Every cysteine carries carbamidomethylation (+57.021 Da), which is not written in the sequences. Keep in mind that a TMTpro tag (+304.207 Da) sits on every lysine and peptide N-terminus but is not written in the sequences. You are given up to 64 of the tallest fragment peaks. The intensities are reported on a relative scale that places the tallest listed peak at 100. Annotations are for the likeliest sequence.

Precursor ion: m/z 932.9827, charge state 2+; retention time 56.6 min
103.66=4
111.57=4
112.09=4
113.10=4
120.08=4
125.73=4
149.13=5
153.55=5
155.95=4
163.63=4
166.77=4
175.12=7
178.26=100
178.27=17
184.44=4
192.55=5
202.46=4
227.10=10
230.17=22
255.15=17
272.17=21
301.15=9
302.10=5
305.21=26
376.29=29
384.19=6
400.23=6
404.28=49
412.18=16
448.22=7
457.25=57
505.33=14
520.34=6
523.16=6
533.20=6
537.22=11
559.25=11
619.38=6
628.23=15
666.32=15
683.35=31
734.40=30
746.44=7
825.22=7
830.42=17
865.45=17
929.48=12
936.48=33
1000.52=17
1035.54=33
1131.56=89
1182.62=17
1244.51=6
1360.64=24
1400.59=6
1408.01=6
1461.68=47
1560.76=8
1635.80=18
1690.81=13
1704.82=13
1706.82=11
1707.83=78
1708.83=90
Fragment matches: 175.12 = y1 +R, 272.17 = y2 +P, 400.23 = y3 +Q, 457.25 = y4 +G, 683.35 = y6 +PE, 830.42 = y7 +F, 929.48 = y8 +V, 1000.52 = y9 +A, 1131.56 = y10 +M, 1360.64 = y13 +GGD, 1461.68 = y14 +T, 404.28 = b1 +V, 505.33 = b2 +T, 619.38 = b4 +GG, 734.40 = b5 +D, 865.45 = b6 +M, 936.48 = b7 +A, 1035.54 = b8 +V, 1182.62 = b9 +F, 255.15 = y2-NH3, 666.32 = y6-NH3, 376.29 = a1, 227.10 = PE internal, 412.18 = PEGQ internal, 112.09 = imm(R-NH3), 120.08 = imm(F), 305.21 = whole tag
Proposed peptide: VTGGDMAVFPEGQPR
Conf.: 99%
Theoretical neutral mass: 1863.9474 Da
Error: +1.9 ppm
Backbone bonds with an ion: 12 of 14
Residues whose order the peaks leave open: P10-E11

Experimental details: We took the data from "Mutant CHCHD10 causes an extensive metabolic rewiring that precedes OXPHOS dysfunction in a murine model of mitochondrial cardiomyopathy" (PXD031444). Sample species: Mus musculus. Recorded for this sample: material: heart. Digested with trypsin. The peptide ions were fragmented by HCD; the mass spectrometer was Orbitrap Fusion Lumos.